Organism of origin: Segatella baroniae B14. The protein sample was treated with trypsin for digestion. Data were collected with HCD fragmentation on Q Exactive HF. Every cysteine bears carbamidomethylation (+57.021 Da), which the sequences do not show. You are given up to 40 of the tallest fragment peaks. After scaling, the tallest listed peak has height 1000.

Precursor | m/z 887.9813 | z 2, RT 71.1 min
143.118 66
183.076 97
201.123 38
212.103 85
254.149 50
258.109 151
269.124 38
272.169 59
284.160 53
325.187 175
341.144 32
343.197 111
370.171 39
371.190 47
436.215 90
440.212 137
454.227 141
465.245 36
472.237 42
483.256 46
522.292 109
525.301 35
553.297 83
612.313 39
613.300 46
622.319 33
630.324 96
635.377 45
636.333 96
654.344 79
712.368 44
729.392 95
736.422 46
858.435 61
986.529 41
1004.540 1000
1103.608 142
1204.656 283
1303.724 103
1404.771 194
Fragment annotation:
y(4): 522.292
y(5) +L: 635.377
y(6) +T: 736.422
y(9) +PGN: 1004.540
y(10) +V: 1103.608
y(11) +T: 1204.656
y(12) +V: 1303.724
y(13) +T: 1404.771
b(3) +EAG: 258.109
b(4) +I: 371.190
b(5) +T: 472.237
y(9)-H2O: 986.529
b(2)-H2O: 183.076
b(5)-H2O: 454.227
b(6)-H2O: 553.297
b(7)-H2O: 654.344
a(4): 343.197
TV internal: 201.123
VPG internal: 254.149
PGN internal: 269.124
PGNT internal: 370.171
PGNTL internal: 483.256
PGNTLF internal: 630.324
Putative IDs:
- EAGITVTVPGNTLFVEK	99%
Modified residues: none | Formula: C80H131N19O26 | Theoretical neutral mass: 1773.9513 Da | Intensity explained: 72% | Neutral mass: 1773.948 Da | Residues the ladder does not order: E1-G3, P9-N11, F14-K17